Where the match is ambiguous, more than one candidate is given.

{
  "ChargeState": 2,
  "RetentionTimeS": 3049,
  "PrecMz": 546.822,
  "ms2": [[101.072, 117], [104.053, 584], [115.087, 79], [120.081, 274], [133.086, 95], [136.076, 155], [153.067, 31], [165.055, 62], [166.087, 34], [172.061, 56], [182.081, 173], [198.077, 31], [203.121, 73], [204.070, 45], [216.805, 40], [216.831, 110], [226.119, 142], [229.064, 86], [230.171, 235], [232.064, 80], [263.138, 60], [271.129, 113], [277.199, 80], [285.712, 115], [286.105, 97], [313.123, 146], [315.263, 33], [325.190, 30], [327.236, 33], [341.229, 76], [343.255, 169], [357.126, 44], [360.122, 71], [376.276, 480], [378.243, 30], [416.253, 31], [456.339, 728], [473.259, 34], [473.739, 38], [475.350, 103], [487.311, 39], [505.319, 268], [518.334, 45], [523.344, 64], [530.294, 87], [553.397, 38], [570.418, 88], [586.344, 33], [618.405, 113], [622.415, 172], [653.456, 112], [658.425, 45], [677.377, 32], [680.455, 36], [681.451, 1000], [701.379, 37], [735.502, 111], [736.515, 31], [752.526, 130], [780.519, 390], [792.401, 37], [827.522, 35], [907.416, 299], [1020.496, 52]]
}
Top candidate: (tmt)-LLPQVMY
How sure: very strong
Modifications: a TMT 6/10/11-plex tag on the N-terminus
Elemental formula: C49[13C]4H86N9[15N]O12S
Calculated monoisotopic mass: 1091.6252 Da
Explained intensity: 50%
Bond coverage: 6 of 6
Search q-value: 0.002
Protein match: Acidic leucine-rich nuclear phosphoprotein 32 family member A (Anp32a, P49911)
Location: 138-144
Taxon: Rattus norvegicus
Cleavage: one end was not made by the enzyme
Peak annotations: 101.072: imm Q; 104.053: imm M; 136.076: imm Y; 182.081: y1; 226.119: int PQ; 230.171: cleaved tag; 313.123: y2; 315.263: a1; 325.190: int PQV; 343.255: b1; 456.339: b2; 553.397: b3; 653.456: a4; 681.451: b4; 752.526: a5; 780.519: b5

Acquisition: Organism of origin: Rattus norvegicus. The sample: material: adenohypophysis; multiplexed conditions: negative control and GnRH (gonadorelin) treated. Peptides were produced with trypsin as the protease. Run on Q Exactive HF, fragmented with HCD.